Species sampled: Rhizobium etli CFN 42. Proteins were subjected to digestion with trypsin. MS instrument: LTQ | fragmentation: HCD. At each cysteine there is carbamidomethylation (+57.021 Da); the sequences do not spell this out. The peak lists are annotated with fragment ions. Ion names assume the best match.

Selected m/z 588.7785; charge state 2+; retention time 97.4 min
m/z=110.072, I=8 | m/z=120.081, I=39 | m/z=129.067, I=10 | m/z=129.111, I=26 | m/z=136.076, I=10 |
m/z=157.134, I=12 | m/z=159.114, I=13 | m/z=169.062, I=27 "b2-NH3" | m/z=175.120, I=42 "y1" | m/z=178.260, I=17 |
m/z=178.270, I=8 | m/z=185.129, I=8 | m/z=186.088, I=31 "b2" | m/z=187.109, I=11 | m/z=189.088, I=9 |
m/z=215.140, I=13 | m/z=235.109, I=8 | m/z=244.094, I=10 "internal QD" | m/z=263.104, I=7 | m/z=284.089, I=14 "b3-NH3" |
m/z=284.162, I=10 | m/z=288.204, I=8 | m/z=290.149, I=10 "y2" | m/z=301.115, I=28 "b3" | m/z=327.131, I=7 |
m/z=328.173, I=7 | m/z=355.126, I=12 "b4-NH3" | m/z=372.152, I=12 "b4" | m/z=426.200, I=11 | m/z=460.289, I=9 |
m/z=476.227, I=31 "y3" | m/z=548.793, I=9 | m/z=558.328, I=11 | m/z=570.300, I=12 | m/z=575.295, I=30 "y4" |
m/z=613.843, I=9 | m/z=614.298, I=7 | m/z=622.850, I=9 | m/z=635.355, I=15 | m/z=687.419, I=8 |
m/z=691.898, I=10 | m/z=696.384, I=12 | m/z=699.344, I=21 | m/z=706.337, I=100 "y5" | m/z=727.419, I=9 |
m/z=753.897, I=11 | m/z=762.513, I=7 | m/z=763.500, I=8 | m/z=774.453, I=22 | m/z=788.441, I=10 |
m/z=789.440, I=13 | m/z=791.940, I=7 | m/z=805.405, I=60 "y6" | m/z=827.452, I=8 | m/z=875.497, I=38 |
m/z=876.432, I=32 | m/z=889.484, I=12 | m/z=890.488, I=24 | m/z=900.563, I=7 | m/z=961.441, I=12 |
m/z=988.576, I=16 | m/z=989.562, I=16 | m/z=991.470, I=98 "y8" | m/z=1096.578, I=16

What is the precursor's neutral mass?
1175.542 Da, obtained as 2 × (m/z − 1.00728).

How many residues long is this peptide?
10 residues.

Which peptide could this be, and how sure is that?
GQDAVMVWDR
Chance of being right: 0.99